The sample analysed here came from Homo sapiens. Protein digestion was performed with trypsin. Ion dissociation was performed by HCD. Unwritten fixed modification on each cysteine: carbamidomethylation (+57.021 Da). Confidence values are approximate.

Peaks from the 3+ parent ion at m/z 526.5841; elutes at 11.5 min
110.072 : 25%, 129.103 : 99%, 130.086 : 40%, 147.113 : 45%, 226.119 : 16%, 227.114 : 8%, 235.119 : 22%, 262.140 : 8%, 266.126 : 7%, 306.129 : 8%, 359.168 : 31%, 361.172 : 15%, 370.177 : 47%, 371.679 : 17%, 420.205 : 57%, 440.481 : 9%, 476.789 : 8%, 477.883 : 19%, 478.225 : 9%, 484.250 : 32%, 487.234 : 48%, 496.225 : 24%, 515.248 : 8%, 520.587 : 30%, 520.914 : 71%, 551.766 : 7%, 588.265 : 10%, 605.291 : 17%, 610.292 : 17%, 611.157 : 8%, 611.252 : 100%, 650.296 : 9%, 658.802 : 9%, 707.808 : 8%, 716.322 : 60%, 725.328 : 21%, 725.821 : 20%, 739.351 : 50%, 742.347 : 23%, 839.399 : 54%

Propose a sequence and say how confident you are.
  SRDHDKPHQQSDK [99%]

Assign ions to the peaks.
b(5)	611.252
y(1)-H2O	129.103
parent-NH3+++	520.914
b(12)++	716.322
y(7)++	420.205
y(7)	839.399
b(6)	739.351
b(8)++	487.234
b(6)++	370.177
y(1)	147.113
y(1)-NH3	130.086
y(8)++	484.250
b(3)	359.168
parent-H2O+++	520.587
Imm-H	110.072
b(4)	496.225
y(6)	742.347
internal-PH	235.119
y(6)-NH3	725.328
y(6)++	371.679
y(10)++	610.292
y(5)	605.291
b(6)-H2O++	361.172
y(5)-NH3	588.265
b(8)-H2O++	478.225
b(11)-NH3++	650.296
b(11)++	658.802
y(2)	262.140
b(12)-NH3++	707.808
b(5)++	306.129
b(2)-NH3	227.114
internal-HQ	266.126

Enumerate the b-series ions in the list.
b3, b4, b5, b6, b8, b11 and b12.